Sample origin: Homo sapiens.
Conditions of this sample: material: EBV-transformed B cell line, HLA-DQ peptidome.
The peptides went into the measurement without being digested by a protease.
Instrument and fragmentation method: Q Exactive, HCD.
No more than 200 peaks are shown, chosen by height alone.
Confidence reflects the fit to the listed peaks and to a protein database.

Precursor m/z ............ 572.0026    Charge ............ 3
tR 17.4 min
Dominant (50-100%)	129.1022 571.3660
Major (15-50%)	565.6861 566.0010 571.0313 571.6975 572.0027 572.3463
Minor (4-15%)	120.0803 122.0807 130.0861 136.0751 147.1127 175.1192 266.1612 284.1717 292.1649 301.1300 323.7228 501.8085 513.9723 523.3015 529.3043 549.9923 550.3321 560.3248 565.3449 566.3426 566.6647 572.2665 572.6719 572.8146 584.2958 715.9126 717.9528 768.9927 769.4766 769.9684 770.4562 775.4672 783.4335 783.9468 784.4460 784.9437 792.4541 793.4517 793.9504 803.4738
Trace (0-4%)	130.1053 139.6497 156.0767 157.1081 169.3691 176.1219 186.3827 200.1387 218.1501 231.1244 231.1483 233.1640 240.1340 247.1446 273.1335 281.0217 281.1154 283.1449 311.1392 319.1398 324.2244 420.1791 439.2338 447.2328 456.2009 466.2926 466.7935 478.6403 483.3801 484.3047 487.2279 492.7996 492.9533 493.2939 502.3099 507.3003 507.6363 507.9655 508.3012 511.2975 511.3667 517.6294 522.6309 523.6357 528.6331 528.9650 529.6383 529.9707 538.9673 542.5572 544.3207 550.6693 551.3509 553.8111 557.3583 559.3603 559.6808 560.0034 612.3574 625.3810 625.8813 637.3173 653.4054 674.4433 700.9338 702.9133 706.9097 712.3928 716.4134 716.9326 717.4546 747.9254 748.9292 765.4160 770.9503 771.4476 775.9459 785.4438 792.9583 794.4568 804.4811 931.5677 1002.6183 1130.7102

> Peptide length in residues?
The peptide has 13 residues.

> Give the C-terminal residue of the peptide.
K, lysine.

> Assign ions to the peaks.
147.11: y1 +K, 284.17: y2 +H, 447.23: y3 +Y, 584.30: y4 +H, 712.39: y5 +K, 783.43: y6 +A, 511.37: b4, 674.44: b5 +Y, 803.47: b6 +E, 931.57: b7 +K, 466.29: b7 2+, 1002.62: b8 +A, 501.81: b8 2+, 1130.71: b9 +K, 715.91: b11 2+ +HY, 784.45: b12 2+ +H, 129.10: y1-H2O, 130.09: y1-NH3, 266.16: y2-H2O, 770.46: y12-H2O 2+, 492.80: b8-H2O 2+, 493.29: b8-NH3 2+, 625.38: b10-H2O 2+, 706.91: b11-H2O 2+, 775.95: b12-NH3 2+, 483.38: a4, 566.00: precursor-H2O 3+, 572.00: precursor 3+, 136.08: Imm-Y, 130.11: y1-H2O isotope, 466.79: b7 2+ isotope, 502.31: b8 2+ isotope, 625.88: b10-H2O 2+ isotope, 716.41: b11 2+ isotope, 784.94: b12 2+ isotope, 785.44: b12 2+ 2nd isotope, 804.48: b6 isotope

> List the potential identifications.
1) RKLIYEKAKHYHK | 99%

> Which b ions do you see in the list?
b4, b5, b6, b7, b8, b9, b11 and b12.